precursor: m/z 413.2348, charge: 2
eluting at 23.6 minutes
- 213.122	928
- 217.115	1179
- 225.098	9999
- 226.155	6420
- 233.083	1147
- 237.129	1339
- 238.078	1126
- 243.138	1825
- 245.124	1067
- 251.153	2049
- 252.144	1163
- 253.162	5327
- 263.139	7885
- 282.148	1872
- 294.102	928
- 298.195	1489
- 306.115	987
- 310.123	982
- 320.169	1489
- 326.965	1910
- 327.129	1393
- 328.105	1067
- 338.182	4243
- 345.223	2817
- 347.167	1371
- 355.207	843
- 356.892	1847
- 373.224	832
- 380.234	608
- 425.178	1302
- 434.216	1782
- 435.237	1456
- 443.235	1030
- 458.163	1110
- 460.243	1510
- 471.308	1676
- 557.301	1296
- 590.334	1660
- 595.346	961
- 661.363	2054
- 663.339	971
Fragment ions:
ion	m/z
y(2) +PF	263.139
b(2) +SH	225.098
b(3) +I	338.182
b(4) +P	435.237
y(3)-H2O	373.224
b(3)-H2O	320.169
Candidate: SHIPKPF
ID confidence: 90%
Modified residues: none; Formula: C40H60N10O9; Precursor error: +0.7 ppm; Measured neutral mass: 824.455 Da

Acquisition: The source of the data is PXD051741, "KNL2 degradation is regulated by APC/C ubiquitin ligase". This sample is of Arabidopsis thaliana origin. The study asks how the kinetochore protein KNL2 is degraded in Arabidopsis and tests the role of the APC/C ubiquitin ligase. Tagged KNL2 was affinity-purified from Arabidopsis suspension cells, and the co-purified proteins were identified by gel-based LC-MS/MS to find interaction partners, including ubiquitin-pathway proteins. Sample details: extract: IgG bead affinity purification, in-gel tryptic digest. Proteolysis was carried out with trypsin. Measured on maXis.